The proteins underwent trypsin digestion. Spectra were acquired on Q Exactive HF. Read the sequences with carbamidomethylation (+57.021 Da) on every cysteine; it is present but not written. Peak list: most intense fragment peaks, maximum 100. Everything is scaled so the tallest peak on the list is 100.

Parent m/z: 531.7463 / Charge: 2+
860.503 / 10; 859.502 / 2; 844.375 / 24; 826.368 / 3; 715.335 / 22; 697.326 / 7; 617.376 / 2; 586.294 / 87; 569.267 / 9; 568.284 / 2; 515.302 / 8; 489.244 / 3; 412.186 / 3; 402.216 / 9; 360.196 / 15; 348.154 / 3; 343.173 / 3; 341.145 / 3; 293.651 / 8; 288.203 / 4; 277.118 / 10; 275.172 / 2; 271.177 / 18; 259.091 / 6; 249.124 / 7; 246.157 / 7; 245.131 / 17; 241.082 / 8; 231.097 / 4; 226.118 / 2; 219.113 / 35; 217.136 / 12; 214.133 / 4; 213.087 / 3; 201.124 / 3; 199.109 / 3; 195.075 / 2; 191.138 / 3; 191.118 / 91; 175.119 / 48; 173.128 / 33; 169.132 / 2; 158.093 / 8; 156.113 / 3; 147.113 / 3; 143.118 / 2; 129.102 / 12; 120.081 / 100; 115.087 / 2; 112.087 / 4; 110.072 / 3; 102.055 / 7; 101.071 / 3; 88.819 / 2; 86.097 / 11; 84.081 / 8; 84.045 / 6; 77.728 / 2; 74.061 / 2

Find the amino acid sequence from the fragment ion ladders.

With m/z 531.7463 and charge 2+, the precursor has a neutral mass of 1061.478 Da.

From a start of water plus a proton (19.018), the y ions read from the C-terminal end:
y1 175.119: +156.101 = R
y2 246.157: +71.038 = A
y3 360.196: +114.039 = N
y4 489.244: +129.048 = E
y5 586.294: +97.050 = P
y6 715.335: +129.041 = E
y7 844.375: +129.040 = E
Between the last y ion and the whole peptide (MH+): 218.11 = a gap, perhaps A + F

We read the b series from the N-terminus, starting from a proton (1.007):
b2 219.113: +218.106 = a gap, perhaps A + F
b3 348.154: +129.041 = E

The steps fix [218.106 Da]EEPENAR, where a mass stands for residues that they leave open.

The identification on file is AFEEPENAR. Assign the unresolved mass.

The gap of 218.106 is AF, calculated 218.106.
Its calculated mass is 1061.478 Da, and the precursor gives 1061.478.

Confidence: 0.99
Annotation:
mz,ion
84.05,imm(E-18)
102.06,imm(E)
112.09,imm(R-17)
120.08,imm(F)
158.09,y1-17
175.12,y1
191.12,a2
219.11,b2
231.10,internal EE-28
241.08,internal EE-18
246.16,y2
249.12,internal FE-28
259.09,internal EE
277.12,internal FE
293.65,y5^2
341.15,internal PEN
343.17,y3-17
348.15,b3
360.20,y3
489.24,y4
568.28,y5-18
569.27,y5-17
586.29,y5
697.33,y6-18
715.34,y6
826.37,y7-18
844.38,y7